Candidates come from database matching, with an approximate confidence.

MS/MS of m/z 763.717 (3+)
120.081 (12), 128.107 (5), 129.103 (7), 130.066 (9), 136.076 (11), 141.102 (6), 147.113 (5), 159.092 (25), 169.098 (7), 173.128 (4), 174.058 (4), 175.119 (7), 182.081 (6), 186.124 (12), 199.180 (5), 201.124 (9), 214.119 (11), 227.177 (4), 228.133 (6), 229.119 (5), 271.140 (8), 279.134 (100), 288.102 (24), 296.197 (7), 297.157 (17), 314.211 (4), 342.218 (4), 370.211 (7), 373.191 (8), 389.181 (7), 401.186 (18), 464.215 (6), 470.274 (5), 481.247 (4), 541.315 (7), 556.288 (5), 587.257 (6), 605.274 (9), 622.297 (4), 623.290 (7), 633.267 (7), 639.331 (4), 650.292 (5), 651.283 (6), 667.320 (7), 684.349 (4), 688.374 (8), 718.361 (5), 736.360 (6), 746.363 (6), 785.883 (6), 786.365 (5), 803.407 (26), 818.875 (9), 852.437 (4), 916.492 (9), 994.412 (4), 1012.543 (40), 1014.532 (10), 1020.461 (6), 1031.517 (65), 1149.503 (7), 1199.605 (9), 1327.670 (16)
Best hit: RALEAFDLDPAQWGVNVQPY
P(correct): 99%
Mods: none | Chemical formula: C105H153N27O31 | Calculated mass: 2288.1226 Da | Explained intensity: 58% | Backbone bonds with an ion: 11 of 19 | Protein's organism: Homo sapiens | Observed mass: 2288.129 Da | Peptide ends: one end was not made by the enzyme | Stretches of unproven order: R1-E4, P10-A11, W13-G14, V15-Q18
Fragment assignments:
120.081 → imm. F
136.076 → imm. Y
141.102 → PA-CO internal
159.092 → imm. W
169.098 → PA internal
182.081 → y1
186.124 → VN-CO internal
201.124 → DL-CO internal
214.119 → VN internal
228.133 → VQ internal
229.119 → DL internal
271.140 → GVN internal
279.134 → y2
297.157 → PAQ internal
370.211 → GVNV internal
389.181 → y3-H2O
470.274 → b4
541.315 → b5
688.374 → b6
785.883 → b14^2
803.407 → b7
916.492 → b8
1031.517 → b9
1199.605 → b11
1327.670 → b12

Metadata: The sample under study is from Homo sapiens. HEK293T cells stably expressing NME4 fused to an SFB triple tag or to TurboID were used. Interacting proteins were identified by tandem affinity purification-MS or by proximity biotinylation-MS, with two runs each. Conditions of this sample: strain: HEK293T; material: cells; treatment: bait: NME4. Enzyme: trypsin. Fragment spectra were generated by HCD and measured on Q Exactive HF.